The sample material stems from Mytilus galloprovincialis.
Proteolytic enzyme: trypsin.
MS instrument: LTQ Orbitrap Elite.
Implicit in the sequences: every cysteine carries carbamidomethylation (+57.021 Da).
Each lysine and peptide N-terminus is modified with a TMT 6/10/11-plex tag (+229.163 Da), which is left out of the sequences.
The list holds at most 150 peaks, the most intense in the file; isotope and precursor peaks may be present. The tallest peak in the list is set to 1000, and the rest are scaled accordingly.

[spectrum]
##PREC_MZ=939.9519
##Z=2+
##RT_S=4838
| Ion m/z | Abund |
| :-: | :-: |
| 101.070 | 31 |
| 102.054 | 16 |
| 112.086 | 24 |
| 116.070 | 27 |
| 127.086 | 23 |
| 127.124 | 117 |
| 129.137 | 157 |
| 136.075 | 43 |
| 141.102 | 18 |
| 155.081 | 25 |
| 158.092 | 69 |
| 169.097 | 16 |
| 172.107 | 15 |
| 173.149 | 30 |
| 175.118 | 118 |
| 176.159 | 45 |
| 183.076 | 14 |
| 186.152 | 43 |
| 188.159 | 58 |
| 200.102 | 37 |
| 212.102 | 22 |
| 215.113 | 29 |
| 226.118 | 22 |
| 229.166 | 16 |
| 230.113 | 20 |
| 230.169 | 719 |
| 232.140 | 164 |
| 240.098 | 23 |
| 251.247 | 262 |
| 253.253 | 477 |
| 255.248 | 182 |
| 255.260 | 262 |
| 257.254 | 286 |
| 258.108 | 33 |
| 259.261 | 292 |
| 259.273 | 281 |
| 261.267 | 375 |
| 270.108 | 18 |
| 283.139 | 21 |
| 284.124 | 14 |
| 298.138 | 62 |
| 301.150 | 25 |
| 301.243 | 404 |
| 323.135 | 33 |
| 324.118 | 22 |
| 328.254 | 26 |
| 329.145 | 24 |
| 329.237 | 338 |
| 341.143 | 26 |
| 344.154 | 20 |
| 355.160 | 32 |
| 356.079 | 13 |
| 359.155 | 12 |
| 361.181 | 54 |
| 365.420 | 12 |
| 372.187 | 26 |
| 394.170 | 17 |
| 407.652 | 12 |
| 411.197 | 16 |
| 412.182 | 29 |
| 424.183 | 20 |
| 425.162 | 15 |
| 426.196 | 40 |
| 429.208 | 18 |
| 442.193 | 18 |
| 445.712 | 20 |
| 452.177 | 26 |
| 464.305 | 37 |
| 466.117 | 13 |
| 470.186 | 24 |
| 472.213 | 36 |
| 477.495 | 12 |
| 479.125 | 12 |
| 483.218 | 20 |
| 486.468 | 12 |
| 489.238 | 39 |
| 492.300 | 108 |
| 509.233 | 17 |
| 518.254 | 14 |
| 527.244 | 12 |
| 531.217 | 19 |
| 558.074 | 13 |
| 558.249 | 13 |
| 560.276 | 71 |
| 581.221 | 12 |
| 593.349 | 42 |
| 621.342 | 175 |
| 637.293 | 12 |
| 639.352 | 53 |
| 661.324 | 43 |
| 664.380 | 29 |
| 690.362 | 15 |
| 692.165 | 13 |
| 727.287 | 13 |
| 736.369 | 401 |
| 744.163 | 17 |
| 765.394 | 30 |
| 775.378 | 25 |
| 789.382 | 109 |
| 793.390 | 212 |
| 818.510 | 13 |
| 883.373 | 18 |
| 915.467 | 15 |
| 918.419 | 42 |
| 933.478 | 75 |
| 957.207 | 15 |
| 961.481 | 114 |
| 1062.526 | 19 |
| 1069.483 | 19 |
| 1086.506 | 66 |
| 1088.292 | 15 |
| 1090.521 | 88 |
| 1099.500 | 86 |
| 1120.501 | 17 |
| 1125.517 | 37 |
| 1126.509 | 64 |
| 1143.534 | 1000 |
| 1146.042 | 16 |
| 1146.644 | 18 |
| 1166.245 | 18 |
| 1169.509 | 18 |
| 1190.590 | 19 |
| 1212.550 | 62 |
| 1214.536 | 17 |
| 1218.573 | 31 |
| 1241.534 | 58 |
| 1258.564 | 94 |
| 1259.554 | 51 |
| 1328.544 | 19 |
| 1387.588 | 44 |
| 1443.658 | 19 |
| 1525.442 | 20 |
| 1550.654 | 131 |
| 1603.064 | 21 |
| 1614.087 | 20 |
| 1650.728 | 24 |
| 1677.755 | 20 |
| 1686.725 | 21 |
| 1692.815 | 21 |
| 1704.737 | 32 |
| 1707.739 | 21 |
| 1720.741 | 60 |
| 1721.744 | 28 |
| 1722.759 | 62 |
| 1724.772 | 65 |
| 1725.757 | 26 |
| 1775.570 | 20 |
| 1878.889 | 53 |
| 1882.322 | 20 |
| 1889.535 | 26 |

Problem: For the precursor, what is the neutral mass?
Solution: From (m/z − 1.00728) × 2 we get 1877.889 Da.

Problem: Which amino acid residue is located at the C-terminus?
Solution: R (arginine).

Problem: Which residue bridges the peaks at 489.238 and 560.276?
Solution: The difference is 71.038, which corresponds to alanine (A), residue mass 71.037.

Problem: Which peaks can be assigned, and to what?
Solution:
175.118: y1+
232.140: y2+
361.181: y3+
489.238: y4+
560.276: y5+
661.324: y6+
789.382: y7+
918.419: y8+
1086.506: y10+
1143.534: y11+
1258.564: y12+
1550.654: y14+
329.237: b1+
492.300: b2+
621.342: b3+
736.369: b4+
793.390: b5+
961.481: b7+
1090.521: b8+
1218.573: b9+
158.092: y1-NH3+
215.113: y2-NH3+
344.154: y3-NH3+
472.213: y4-NH3+
1069.483: y10-NH3+
1125.517: y11-H2O+
1126.509: y11-NH3+
1241.534: y12-NH3+
775.378: b5-H2O+
301.243: a1+
464.305: a2+
593.349: a3+
765.394: a5+
933.478: a7+
1062.526: a8+
1190.590: a9+
1878.889: prec+
127.086: internal GP-CO
141.102: internal PA-CO
155.081: internal GP
169.097: internal PA
172.107: internal AQ-CO
200.102: internal AQ
212.102: internal QT-H2O
226.118: internal GPA
230.113: internal QT
240.098: internal EQ-H2O
258.108: internal EQ
270.108: internal N(deam)GP
283.139: internal QTA-H2O
298.138: internal PAE
301.150: internal QTA
329.145: internal AEQ
341.143: internal N(deam)GPA
355.160: internal GPAE
359.155: internal EQT
426.196: internal PAEQ
429.208: internal QTAQ
527.244: internal PAEQT
101.070: imm Q
102.054: imm E
112.086: imm R-NH3
136.075: imm Y
230.169: tag ion
127.124: tag reporter
129.137: tag reporter

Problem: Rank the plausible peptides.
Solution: VYEN(deam)GPAEQTAQEGR [99%]

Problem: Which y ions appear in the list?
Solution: y1, y2, y3, y4, y5, y6, y7, y8, y10, y11, y12 and y14.